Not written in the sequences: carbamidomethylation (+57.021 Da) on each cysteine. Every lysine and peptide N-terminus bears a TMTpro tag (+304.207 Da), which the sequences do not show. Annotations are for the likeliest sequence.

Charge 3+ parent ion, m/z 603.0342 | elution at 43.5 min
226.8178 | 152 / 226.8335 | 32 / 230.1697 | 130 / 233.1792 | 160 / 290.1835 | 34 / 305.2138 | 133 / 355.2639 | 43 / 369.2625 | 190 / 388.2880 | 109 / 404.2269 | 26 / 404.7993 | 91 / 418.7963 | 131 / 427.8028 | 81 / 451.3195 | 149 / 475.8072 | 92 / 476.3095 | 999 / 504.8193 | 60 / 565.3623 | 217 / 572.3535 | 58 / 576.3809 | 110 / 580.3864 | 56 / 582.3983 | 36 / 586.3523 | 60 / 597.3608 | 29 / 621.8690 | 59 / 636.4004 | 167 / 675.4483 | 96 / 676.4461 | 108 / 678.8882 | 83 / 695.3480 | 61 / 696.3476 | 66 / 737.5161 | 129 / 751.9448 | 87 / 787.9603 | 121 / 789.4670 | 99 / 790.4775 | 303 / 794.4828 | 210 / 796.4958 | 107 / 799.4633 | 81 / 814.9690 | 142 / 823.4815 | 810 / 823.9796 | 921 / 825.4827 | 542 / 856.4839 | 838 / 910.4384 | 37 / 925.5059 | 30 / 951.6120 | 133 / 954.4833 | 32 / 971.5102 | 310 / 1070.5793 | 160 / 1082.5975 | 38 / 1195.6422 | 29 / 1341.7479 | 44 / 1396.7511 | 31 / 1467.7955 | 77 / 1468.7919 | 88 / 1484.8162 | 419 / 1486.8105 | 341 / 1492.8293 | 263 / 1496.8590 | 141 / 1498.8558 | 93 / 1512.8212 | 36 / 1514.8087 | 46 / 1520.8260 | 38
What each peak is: tag ion 305.2138 | b1²⁺ 369.2625 | b2²⁺ 418.7963 | y1 451.3195 | b3²⁺ 476.3095 | b4²⁺ 504.8193 | precursor-NH3³⁺ 597.3608 | b7²⁺ 678.8882 | b1 737.5161 | y4 799.4633 | y5 856.4839 | b3 951.6120 | y6-NH3 954.4833 | y6 971.5102 | y7 1070.5793
Hits:
1. KVDGGYQK	toss-up
2. VKDGGYQK	long shot
Measured neutral mass: 1806.081 Da

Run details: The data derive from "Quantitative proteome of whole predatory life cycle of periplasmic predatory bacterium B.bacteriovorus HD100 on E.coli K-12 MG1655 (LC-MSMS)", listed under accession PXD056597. Species sampled: Bdellovibrio bacteriovorus HD100. Conditions of this sample: strain: HD100 and K-12 MG1655; material: cell pellet; genotype: wild type; medium: Ca/HEPES buffer. Enzyme: trypsin. The data come from Orbitrap Fusion Lumos.